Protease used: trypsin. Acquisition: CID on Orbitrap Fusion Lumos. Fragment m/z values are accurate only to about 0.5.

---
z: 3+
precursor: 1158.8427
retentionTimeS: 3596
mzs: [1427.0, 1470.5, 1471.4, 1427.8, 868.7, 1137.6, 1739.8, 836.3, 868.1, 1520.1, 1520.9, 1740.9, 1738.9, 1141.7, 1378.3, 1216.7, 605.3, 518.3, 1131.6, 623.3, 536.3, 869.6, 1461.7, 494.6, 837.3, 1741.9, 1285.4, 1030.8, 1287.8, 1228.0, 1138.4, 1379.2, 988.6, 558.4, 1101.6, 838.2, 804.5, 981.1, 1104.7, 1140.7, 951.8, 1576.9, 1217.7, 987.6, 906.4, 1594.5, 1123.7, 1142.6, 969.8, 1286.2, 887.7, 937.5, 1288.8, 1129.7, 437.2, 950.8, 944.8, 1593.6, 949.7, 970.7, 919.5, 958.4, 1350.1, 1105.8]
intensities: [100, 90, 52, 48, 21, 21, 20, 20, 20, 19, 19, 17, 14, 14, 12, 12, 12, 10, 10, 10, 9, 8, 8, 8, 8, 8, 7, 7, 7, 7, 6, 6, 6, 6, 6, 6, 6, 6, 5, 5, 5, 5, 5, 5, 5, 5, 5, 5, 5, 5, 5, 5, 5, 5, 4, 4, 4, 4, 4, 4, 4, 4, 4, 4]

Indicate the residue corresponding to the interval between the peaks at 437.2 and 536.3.
Taking the difference yields 99.1, in agreement with valine (V), residue mass 99.1.

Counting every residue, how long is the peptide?
Its length is 32 residues.

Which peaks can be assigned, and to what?
558.4 y5 | 804.5 y7 +MD | 919.5 y8 +D | 1131.6 y10 +PD | 1287.8 y11 +R | 887.7 y16++ | 1378.3 y25++ | 1427.0 y26++ +P | 1470.5 y27++ +S | 1520.1 y28++ +V | 437.2 b4 | 536.3 b5 +V | 623.3 b6 +S | 906.4 b9 +PGE | 605.3 b6-H2O | 1288.8 y11 isotope

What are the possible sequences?
1. GTMFVSPGEDTYEGMVVGENSRPDDMDVNPTK	firm

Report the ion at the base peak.
m/z 1427.0 is identified as y26++, representing the last 26 residues (PGEDTYEGMVVGENSRPDDMDVNPTK), charge 2+.

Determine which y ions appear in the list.
y5, y7, y8, y10, y11, y16, y25, y26, y27 and y28.

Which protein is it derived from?
Large ribosomal subunit assembly factor BipA (bipA, U1FAX6), residues 521 to 552.

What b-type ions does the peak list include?
b4, b5, b6 and b9.